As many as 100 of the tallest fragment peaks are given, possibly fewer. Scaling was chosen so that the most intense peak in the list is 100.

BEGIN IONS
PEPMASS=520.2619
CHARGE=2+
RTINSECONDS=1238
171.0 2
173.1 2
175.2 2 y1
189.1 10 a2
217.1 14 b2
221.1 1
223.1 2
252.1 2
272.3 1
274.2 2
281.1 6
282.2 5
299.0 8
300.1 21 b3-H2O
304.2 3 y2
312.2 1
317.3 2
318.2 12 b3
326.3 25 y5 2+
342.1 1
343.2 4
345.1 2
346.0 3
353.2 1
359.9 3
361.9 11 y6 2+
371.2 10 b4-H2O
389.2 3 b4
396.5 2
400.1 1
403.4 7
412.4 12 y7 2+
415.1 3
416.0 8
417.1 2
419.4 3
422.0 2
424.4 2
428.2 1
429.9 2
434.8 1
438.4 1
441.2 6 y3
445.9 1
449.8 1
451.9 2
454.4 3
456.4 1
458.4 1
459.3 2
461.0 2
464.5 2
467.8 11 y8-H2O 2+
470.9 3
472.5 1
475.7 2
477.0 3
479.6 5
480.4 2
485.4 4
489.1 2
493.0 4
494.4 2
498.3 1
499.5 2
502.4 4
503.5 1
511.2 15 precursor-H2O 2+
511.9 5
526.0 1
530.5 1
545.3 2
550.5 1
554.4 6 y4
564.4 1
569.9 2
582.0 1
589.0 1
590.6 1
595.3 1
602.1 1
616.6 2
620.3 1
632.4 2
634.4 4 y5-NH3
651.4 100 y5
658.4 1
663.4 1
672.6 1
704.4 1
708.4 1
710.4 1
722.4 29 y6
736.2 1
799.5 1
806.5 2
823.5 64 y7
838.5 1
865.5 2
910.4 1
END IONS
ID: SETAPLHER
P(correct): 99%
Modifications: none
Molecular formula: C43H70N14O16
Share of listed intensity explained: 67%
Observed mass: 1038.509 Da
Order taken from the database: S1-E2

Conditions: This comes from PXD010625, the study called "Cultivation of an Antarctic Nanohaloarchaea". The sample: run type: fraction series; organism: Candidatus Nanohaloarchaeum antarcticus with Halorubrum lacusprofundi (enrichment co-culture); material: cells (whole cell protein extract); extract: SDS-PAGE gel slice, in-gel trypsin digest; fraction: gel slice below 52 kDa. Protein cleavage by trypsin. Spectra from Orbitrap Fusion Lumos. Low-resolution MS/MS; allow 0.5 m/z on fragment masses.